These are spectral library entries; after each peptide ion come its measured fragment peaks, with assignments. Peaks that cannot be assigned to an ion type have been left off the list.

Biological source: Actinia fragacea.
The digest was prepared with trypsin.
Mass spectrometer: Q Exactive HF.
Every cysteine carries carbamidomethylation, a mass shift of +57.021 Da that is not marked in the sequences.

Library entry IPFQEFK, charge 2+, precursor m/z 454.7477
101.071 (0.05) (Q immonium)
102.055 (0.08) (E immonium)
120.081 (1.00) (F immonium)
129.102 (0.42) (y1-H2O)
130.086 (0.17) (y1-NH3)
147.112 (0.28) (y1)
183.149 (0.13) (a2)
211.144 (0.08) (b2)
217.133 (0.30) (int. PF-CO)
245.128 (0.14) (int. PF)
258.108 (0.08) (int. QE)
276.134 (0.10) (int. FQ)
276.170 (0.04) (y2-H2O)
294.180 (0.38) (y2)
373.185 (0.20) (int. PFQ)
398.204 (0.99) (y6^2+)
405.175 (0.15) (int. FQE)
405.212 (0.10) (y3-H2O)
423.222 (0.10) (y3)
502.228 (0.29) (int. PFQE)
533.270 (0.09) (y4-H2O)
534.252 (0.14) (y4-NH3)
551.279 (0.25) (y4)
552.242 (0.03) (int. FQEF)
649.298 (0.08) (int. PFQEF)
698.348 (0.67) (y5)
795.400 (0.70) (y6)
Confidence: firm

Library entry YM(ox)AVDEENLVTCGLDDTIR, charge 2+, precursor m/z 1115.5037
136.075 (0.17) (Y immonium)
175.118 (0.15) (y1)
311.105 (0.62) (b2)
318.145 (0.11) (b3-CH4SO)
382.142 (0.53) (b3)
389.249 (0.19) (y3)
453.213 (0.17) (a4)
481.208 (0.12) (b4)
504.277 (0.20) (y4)
596.238 (0.09) (b5)
789.407 (0.27) (y7)
949.433 (0.25) (y8)
1050.486 (1.00) (y9)
1149.551 (0.54) (y10)
1262.635 (0.15) (y11)
1376.683 (0.19) (y12)
1505.725 (0.20) (y13)
1749.791 (0.38) (y15)
1848.855 (0.16) (y16)
1919.911 (0.14) (y17)
Confidence: firm

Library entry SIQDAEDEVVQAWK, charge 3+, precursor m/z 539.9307
101.071 (0.20) (Q immonium)
102.055 (0.46) (E immonium)
129.102 (0.49) (y1-H2O)
130.086 (0.27) (y1-NH3)
147.112 (0.47) (y1)
159.091 (0.48) (W immonium)
173.128 (0.87) (a2)
201.123 (0.49) (b2)
299.170 (0.24) (int. VQA)
315.128 (0.12) (int. QDA)
316.164 (0.11) (y2-NH3)
329.182 (0.21) (b3)
333.190 (0.36) (y2)
404.228 (0.34) (y3)
444.207 (0.15) (b4)
532.287 (0.46) (y4)
631.353 (1.00) (y5)
730.420 (0.33) (y6)
Confidence: firm

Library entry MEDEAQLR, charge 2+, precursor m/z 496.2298
101.071 (0.05) (Q immonium)
102.055 (0.09) (E immonium)
104.053 (0.70) (M immonium)
175.118 (0.17) (y1)
233.094 (0.45) (a2)
245.076 (0.06) (int. ED)
261.089 (0.20) (b2)
271.175 (0.04) (y2-NH3)
288.202 (0.11) (y2)
376.116 (0.07) (b3)
399.233 (0.03) (y3-NH3)
416.260 (0.09) (y3)
487.296 (0.28) (y4)
616.338 (0.33) (y5)
731.365 (1.00) (y6)
842.396 (0.12) (y7-H2O)
860.406 (0.57) (y7)
Confidence: firm

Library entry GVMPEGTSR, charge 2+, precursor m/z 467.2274
104.053 (0.60) (M immonium)
129.102 (0.37) (a2)
131.081 (0.17) (int. GT-CO)
157.097 (0.15) (b2)
158.092 (0.04) (y1-NH3)
159.076 (0.07) (int. GT)
175.118 (0.08) (y1)
199.107 (0.06) (int. PE-CO)
227.102 (0.06) (int. PE)
245.124 (0.02) (y2-NH3)
262.150 (0.04) (y2)
288.137 (0.02) (b3)
314.656 (0.02) (y6-H2O^2+)
323.660 (0.54) (y6^2+)
389.180 (0.07) (y7^2+)
420.219 (0.25) (y4)
531.250 (0.03) (y5-H2O)
549.261 (0.21) (y5)
628.303 (0.03) (y6-H2O)
629.289 (0.04) (y6-NH3)
646.313 (1.00) (y6)
777.353 (0.14) (y7)
Confidence: firm